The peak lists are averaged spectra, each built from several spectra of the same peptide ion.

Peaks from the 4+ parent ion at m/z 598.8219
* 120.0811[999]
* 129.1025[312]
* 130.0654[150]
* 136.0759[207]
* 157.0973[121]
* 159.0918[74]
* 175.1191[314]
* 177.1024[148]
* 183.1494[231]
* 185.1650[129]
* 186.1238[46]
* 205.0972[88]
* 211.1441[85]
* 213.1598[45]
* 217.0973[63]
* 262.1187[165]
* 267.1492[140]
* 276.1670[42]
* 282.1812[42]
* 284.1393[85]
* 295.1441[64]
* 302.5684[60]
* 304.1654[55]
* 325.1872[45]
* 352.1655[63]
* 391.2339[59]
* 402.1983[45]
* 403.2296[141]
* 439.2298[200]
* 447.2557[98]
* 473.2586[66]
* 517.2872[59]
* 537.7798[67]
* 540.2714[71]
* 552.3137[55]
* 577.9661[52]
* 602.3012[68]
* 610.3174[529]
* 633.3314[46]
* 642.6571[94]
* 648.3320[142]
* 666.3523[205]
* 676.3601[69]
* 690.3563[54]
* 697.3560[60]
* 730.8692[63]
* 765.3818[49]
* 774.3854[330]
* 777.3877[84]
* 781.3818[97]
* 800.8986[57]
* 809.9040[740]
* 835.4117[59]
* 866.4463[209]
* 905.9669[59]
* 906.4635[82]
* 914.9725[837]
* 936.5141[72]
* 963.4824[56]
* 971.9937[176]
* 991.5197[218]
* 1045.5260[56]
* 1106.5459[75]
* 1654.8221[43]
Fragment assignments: 175.1191 (y1 +R); 276.1670 (y2 +T); 439.2298 (y3 +Y); 552.3137 (y4 +I); 666.3523 (y5 +N); 781.3818 (y6 +D); 991.5197 (y8 +PL); 1106.5459 (y9 +D); 835.4117 (y15^2); 213.1598 (b2 +LV); 211.1441 (b4-17^2); 185.1650 (a2); 402.1983 (internal TGKD); 136.0759 (Y immonium); 159.0918 (W immonium)
Potential peptides:
- LVKPWVGGYTGKDPLDNIYTR | near certain
Intensity explained: 20% | Stretches of unproven order: L1-V2, K3-V6, G7-K12, P14-L15

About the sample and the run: The sample was sourced from Escherichia coli. MS/MS fragmentation: HCD.